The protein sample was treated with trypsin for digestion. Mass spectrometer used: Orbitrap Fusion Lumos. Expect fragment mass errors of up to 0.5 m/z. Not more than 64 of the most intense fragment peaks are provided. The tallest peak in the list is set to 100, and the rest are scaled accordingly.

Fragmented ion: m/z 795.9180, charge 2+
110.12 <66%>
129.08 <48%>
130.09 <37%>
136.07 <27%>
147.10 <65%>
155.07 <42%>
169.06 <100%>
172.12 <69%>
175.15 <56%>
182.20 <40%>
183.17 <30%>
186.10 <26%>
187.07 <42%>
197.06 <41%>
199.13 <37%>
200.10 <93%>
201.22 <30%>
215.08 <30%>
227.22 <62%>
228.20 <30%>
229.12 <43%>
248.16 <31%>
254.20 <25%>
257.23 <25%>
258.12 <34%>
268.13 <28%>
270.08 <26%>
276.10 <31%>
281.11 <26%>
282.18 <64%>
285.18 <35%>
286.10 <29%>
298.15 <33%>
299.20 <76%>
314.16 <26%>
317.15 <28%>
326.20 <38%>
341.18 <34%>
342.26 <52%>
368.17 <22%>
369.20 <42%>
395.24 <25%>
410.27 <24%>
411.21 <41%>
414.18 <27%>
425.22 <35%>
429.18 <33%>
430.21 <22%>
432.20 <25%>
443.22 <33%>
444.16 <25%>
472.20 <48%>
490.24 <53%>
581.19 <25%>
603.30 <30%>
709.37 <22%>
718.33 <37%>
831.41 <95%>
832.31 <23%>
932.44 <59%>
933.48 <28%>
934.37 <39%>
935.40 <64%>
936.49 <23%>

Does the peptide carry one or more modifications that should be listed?
Reportable modification: yes; carbamidomethylation on C5.

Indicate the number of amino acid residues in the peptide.
The peptide has 14 residues.

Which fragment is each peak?
831.41 [y7] | 200.10 [b2] | 299.20 [b3] | 172.12 [a2] | 147.10 [y1] | 932.44 [y8] | 490.24 [y4] | 129.08 [y1-H2O] | 276.10 [y2] | 603.30 [y5] | 933.48 [y8 M+1] | 281.11 [b3-H2O] | 832.31 [y7 M+1] | 368.17 [b4-H2O]

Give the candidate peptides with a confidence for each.
QAVSC[Carbamidomethyl]LTPMITLEK (almost certain, 99%)